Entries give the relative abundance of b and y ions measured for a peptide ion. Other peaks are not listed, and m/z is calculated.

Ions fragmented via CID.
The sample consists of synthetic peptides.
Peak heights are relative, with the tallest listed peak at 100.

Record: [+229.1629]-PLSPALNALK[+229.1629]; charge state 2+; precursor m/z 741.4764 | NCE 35
327.22: 2 (b1)
376.28: 33 (y1)
440.31: 37 (b2)
489.36: 16 (y2)
527.34: 69 (b3)
560.40: 10 (y3)
624.39: 1 (b4)
674.44: 18 (y4)
695.43: 11 (b5)
787.52: 9 (y5)
808.51: 13 (b6)
858.56: 5 (y6)
922.56: 12 (b7)
955.61: 100 (y7)
993.59: 14 (b8)
1042.65: 39 (y8)
1106.68: 20 (b9)
1155.73: 6 (y9)

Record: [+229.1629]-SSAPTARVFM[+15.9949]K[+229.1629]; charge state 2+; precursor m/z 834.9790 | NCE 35
317.20: 22 (b1)
376.28: 61 (y1)
404.23: 37 (b2)
450.76: 4 (b7++)
475.27: 89 (b3)
523.31: 17 (y2)
572.32: 6 (b4)
573.83: 7 (b9++)
597.85: 20 (y8++)
633.37: 11 (y9++)
647.34: 31 (b10++)
670.38: 26 (y3)
673.37: 30 (b5)
676.88: 11 (y10++)
744.41: 24 (b6)
769.45: 19 (y4)
900.51: 22 (b7)
925.55: 7 (y5)
996.59: 13 (y6)
999.58: 24 (b8)
1097.63: 7 (y7)
1146.65: 28 (b9)
1194.69: 100 (y8)
1265.72: 13 (y9)
1293.68: 26 (b10)
1352.76: 20 (y10)

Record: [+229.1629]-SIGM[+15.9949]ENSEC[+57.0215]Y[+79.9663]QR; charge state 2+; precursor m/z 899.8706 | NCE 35
303.18: 5 (y2)
317.20: 46 (b1)
430.29: 62 (b2)
487.31: 32 (b3)
518.68: 1 (y7++)
546.21: 19 (y3)
634.34: 20 (b4)
656.72: 1 (y9++)
685.23: 3 (y10++)
706.24: 92 (y4)
741.77: 4 (y11++)
763.39: 60 (b5)
835.28: 24 (y5)
877.43: 60 (b6)
922.31: 59 (y6)
964.46: 18 (b7)
1036.36: 100 (y7)
1093.50: 71 (b8)
1165.40: 15 (y8)
1253.53: 24 (b9)
1312.43: 13 (y9)
1369.45: 53 (y10)
1482.54: 27 (y11)
1496.56: 11 (b10)
1624.62: 25 (b11)

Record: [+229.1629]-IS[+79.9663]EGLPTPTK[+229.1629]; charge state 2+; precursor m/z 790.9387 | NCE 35
343.25: 8 (b1)
376.28: 9 (y1)
510.25: 3 (b2)
574.38: 36 (y3)
639.30: 6 (b3)
675.42: 3 (y4)
696.32: 16 (b4)
772.48: 100 (y5)
809.40: 48 (b5)
885.56: 7 (y6)
942.58: 21 (y7)
1007.50: 2 (b7)
1071.62: 15 (y8)
1205.60: 1 (b9)
1238.62: 2 (y9)

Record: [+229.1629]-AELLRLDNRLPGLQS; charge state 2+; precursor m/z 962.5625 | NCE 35
301.21: 2 (b1)
430.25: 5 (b2)
442.75: 2 (y8++)
501.27: 7 (y5)
520.82: 4 (b7++)
543.33: 4 (b3)
556.81: 2 (y10++)
577.84: 1 (b8++)
614.35: 4 (y6)
634.86: 7 (y11++)
655.89: 7 (b9++)
656.42: 5 (b4)
712.43: 3 (b10++)
747.94: 10 (y13++)
760.96: 15 (b11++)
770.45: 8 (y7)
789.47: 4 (b12++)
812.52: 6 (b5)
846.01: 8 (b13++)
884.49: 100 (y8)
910.04: 29 (b14++)
925.60: 5 (b6)
999.52: 3 (y9)
1040.63: 91 (b7)
1112.61: 4 (y10)
1154.67: 3 (b8)
1268.71: 5 (y11)
1310.77: 2 (b9)
1381.79: 1 (y12)
1423.86: 1 (b10)

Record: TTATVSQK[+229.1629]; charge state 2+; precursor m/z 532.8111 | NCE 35
203.10: 2 (b2)
274.14: 2 (b3)
375.19: 11 (b4)
376.28: 36 (y1)
396.24: 4 (y5++)
431.76: 21 (y6++)
474.26: 25 (b5)
504.33: 24 (y2)
561.29: 5 (b6)
591.37: 100 (y3)
689.35: 10 (b7)
690.43: 19 (y4)
791.48: 10 (y5)
862.52: 5 (y6)